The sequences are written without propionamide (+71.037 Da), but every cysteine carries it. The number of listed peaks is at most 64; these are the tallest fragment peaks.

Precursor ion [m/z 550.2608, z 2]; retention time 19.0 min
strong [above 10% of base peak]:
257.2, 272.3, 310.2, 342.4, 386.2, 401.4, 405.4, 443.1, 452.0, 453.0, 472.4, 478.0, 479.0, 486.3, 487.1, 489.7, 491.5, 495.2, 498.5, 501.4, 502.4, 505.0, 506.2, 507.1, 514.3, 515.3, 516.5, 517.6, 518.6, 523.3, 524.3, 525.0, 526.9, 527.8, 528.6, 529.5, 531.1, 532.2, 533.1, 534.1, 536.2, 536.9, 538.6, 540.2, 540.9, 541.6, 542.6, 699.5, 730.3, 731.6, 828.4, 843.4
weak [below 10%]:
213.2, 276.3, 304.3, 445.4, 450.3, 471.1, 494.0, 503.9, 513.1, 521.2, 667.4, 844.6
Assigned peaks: {"y(2) +PR": 272.3, "y(3) +N": 386.2, "y(6) +DDN": 730.3, "y(7) +I": 843.4, "y(8) 2+ +Q": 486.3, "b(3) +GAQ": 257.2, "b(8)": 828.4, "parent-H2O 2+": 541.6}
Sequences that fit: {"GAQIDDNNPR": "almost certain"}
Formula: C43H70N16O18
Precursor mass error: +1.5 ppm
Bond coverage: 5 of 9
Protein: Dihydropyrimidinase-related protein 1 (CRMP1, Q14194)
Location: 543-552
Organism: Homo sapiens
Cleavage: one end was not made by the enzyme
Order not fixed by the main ion series: G1-A2, D5-N7, P9-R10

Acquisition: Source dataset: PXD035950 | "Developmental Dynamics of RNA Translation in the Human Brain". Species of origin: Homo sapiens. Conditions of this sample: material: neurons. The digestion used trypsin. How were the spectra acquired? On LTQ Orbitrap Velos, using CID. Fragment masses are of low resolution, good to about 0.5 m/z.